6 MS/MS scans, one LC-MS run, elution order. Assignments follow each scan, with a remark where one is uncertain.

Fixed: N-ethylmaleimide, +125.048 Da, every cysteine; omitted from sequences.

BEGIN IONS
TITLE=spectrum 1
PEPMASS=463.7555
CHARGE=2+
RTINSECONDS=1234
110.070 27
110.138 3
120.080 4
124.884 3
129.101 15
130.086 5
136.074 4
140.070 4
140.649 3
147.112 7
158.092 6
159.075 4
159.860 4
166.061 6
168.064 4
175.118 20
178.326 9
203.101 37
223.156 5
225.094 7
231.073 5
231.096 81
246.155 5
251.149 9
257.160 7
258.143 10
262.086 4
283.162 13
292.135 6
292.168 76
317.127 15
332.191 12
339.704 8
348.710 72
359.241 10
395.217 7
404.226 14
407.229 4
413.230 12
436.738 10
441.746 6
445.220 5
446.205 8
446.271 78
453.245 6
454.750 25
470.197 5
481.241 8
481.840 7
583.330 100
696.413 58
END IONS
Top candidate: TEIHSLAR
Conf.: good
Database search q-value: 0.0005; Order taken from the database: none
Peak annotations: {"immonium H": 110.070, "y1-NH3": 158.092, "y1": 175.118, "a2": 203.101, "IH-CO internal": 223.156, "b2": 231.096, "y2": 246.155, "IH internal": 251.149, "y5-H2O 2+": 283.162, "y5 2+": 292.168, "y6-H2O 2+": 339.704, "y6 2+": 348.710, "y3": 359.241, "y7-H2O 2+": 404.226, "y7 2+": 413.230, "y4": 446.271, "a4": 453.245, "parent-H2O 2+": 454.750, "b4": 481.241, "y5": 583.330, "y6": 696.413}

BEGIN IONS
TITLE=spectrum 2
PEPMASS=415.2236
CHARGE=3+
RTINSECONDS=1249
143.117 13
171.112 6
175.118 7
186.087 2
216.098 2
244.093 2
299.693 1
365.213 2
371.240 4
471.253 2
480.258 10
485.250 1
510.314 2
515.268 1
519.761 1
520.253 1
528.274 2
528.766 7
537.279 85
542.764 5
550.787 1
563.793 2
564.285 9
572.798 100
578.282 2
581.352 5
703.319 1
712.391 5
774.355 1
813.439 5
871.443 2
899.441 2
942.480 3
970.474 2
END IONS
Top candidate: VANETMARPVR
Conf.: firm
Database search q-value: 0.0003; Order taken from the database: E4-T5, A7-R8
Peak annotations: {"a2": 143.117, "b2": 171.112, "y1": 175.118, "AN internal": 186.087, "NE-CO internal": 216.098, "NE internal": 244.093, "y5 2+": 299.693, "y6 2+": 365.213, "y3": 371.240, "y8-H2O 2+": 471.253, "y8 2+": 480.258, "y4-NH3": 510.314, "y9-H2O 2+": 528.274, "y9-NH3 2+": 528.766, "y9 2+": 537.279, "y10-H2O 2+": 563.793, "y10-NH3 2+": 564.285, "y10 2+": 572.798, "y5-NH3": 581.352, "y6-NH3": 712.391, "y7-NH3": 813.439, "y8-NH3": 942.480, "b9": 970.474}

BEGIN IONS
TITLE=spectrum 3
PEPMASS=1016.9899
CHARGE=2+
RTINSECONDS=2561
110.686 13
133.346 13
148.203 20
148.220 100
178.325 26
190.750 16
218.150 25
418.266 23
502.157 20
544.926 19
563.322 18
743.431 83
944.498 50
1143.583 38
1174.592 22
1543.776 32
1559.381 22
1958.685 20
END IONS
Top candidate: STTAEGSQQQASNPVESLAK
Conf.: good
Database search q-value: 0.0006; Order taken from the database: S1-E5, G6-Q9, Q10-A11, S12-N13, P14-E16, S17-L18, A19-K20
Peak annotations: {"y2": 218.150, "y4": 418.266, "y7": 743.431, "y9": 944.498, "y11": 1143.583, "y15": 1543.776}

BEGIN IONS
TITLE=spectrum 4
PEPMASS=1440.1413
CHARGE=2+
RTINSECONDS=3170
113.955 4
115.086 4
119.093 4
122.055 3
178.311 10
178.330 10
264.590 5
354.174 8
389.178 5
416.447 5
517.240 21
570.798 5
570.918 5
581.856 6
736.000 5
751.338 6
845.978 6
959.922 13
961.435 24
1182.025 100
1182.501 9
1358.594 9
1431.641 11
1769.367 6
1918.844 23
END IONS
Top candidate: YPQQPPSYPPYGQYGGAGGYGGYGGQGR
Conf.: tentative
Peak annotations: {"PQQ internal": 354.174, "b3": 389.178, "b4": 517.240, "y8": 751.338, "y20 2+": 959.922, "b8": 961.435, "y24 2+": 1182.025, "y27 2+": 1358.594, "parent-NH3 2+": 1431.641, "y20": 1918.844}

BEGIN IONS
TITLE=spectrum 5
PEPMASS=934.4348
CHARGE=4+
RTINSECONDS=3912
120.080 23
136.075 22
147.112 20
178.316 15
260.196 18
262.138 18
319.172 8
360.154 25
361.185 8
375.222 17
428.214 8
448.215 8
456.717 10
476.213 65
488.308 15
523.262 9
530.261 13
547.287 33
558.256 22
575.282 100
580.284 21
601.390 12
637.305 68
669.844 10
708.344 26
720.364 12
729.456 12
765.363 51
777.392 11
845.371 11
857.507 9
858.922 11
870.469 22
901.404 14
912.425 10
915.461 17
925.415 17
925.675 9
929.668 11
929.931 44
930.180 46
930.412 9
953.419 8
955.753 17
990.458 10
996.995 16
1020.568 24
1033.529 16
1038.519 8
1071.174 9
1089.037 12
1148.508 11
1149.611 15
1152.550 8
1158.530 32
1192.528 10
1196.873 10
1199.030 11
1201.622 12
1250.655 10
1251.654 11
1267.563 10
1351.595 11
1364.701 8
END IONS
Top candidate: RIDTLAAEYPAHTNYLYTTYNASSHDIEFDDK
Conf.: good
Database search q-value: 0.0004; Order taken from the database: R1-E8, P10-A11, T18-A22, S23-D26, I27-E28, F29-D30
Peak annotations: {"immonium F": 120.080, "immonium Y": 136.075, "y1": 147.112, "y2": 262.138, "NASS internal": 360.154, "b12 2+": 669.844, "b13 2+": 720.364, "b14 2+": 777.392, "y21 3+": 845.371, "b15 2+": 858.922, "b8": 870.469, "y23 3+": 901.404, "b16 2+": 915.461, "parent-H2O 4+": 929.931, "parent-NH3 4+": 930.180, "y16 2+": 953.419, "y24 3+": 955.753, "b26 3+": 990.458, "b17 2+": 996.995, "b9": 1033.529, "b18-H2O 2+": 1038.519, "b28 3+": 1071.174, "b19-H2O 2+": 1089.037, "y19 2+": 1148.508, "b30 3+": 1158.530, "y10": 1192.528, "b31 3+": 1196.873, "y20 2+": 1199.030, "b11": 1201.622, "y21 2+": 1267.563, "y23 2+": 1351.595}

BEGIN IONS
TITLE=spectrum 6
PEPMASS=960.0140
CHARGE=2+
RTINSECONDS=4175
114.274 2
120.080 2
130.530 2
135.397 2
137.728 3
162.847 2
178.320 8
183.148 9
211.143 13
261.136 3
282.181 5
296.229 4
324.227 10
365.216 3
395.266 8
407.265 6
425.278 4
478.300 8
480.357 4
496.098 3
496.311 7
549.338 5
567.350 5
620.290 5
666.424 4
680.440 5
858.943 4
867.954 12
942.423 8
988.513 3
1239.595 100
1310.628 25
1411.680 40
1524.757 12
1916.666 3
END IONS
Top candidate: LAPIITAPSLYTSSNGSAR
Conf.: good
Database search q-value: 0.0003; Protein match: BY PROTMAP: gi|472588504|gb|EMS25976.1| CCR4-NOT transcriptional complex subunit CAF120 [Rhodosporidium toruloides NP11] gi|647396296|emb|CDR38336.1| RHTO0S03e08394g1_1 [Rhodosporidium toruloides] (FGENESH: predicted gene_1.521, A0A0K3C835); Protein's organism: Rhodotorula toruloides; Order taken from the database: L1-A2, P8-L10, Y11-R19
Peak annotations: {"PI-CO internal": 183.148, "PI internal": 211.143, "b3": 282.181, "PII internal": 324.227, "b4": 395.266, "PIIT internal": 425.278, "PIITA internal": 496.311, "y12 2+": 620.290, "b7": 680.440, "y17-H2O 2+": 858.943, "y17 2+": 867.954, "y9": 942.423, "y12": 1239.595, "y13": 1310.628, "y14": 1411.680, "y15": 1524.757}

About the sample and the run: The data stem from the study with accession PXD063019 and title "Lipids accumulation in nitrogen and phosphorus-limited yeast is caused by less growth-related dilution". Species in the dataset: Yarrowia lipolytica and Rhodotorula toruloides. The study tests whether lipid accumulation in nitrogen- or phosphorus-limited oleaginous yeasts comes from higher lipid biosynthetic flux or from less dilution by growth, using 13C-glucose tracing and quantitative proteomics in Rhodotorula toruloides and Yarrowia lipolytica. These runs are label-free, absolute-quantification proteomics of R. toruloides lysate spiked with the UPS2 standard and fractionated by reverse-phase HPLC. Recorded for this sample: strain: IFO0880; material: cells; method: label-free data-dependent acquisition, Orbitrap Fusion Lumos. Proteolysis: trypsin. MS/MS fragmentation: HCD.